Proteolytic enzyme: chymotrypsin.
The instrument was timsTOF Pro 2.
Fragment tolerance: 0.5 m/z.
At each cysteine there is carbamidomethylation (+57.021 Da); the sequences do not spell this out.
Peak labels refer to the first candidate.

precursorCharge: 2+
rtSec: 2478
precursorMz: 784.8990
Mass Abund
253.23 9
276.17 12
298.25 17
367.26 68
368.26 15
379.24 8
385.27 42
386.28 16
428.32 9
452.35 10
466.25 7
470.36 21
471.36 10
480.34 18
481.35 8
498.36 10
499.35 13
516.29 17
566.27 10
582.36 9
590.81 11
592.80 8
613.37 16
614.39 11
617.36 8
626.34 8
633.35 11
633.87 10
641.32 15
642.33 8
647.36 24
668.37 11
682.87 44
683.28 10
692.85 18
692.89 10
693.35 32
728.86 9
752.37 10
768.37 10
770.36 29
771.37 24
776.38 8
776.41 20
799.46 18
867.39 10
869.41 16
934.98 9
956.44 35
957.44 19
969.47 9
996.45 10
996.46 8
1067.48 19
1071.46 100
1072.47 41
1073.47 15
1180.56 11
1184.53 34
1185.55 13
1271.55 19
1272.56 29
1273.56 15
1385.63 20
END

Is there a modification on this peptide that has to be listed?
None.

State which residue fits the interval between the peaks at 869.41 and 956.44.
Delta = 87.03; match: serine (S) (residue mass 87.03).

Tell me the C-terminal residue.
W, that is, tryptophan.

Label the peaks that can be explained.
| m/z | ion |
|---|---|
| 276.17 | y2 +AW |
| 641.32 | y5 +DHL |
| 770.36 | y6 +E |
| 869.41 | y7 +V |
| 956.44 | y8 +S |
| 1071.46 | y9 +D |
| 1184.53 | y10 +I |
| 592.80 | y10++ |
| 1271.55 | y11 +S |
| 692.85 | y12++ +L |
| 298.25 | b3 +IAL |
| 385.27 | b4 +S |
| 498.36 | b5 +I |
| 613.37 | b6 +D |
| 799.46 | b8 +SV |
| 1180.56 | b11 +EDH |
| 590.81 | b11++ |
| 647.36 | b12++ +L |
| 682.87 | b13++ +A |
| 752.37 | y6-H2O |
| 367.26 | b4-H2O |
| 480.34 | b5-H2O |
| 470.36 | a5 |
| 368.26 | b4-H2O isotope |
| 642.33 | y5 isotope |
| 957.44 | y8 isotope |
| 1072.47 | y9 isotope |
| 1185.55 | y10 isotope |

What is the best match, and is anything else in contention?
IALSIDSVEDHLAW
Est. probability: 99%

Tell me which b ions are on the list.
b3, b4, b5, b6, b8, b11, b12 and b13.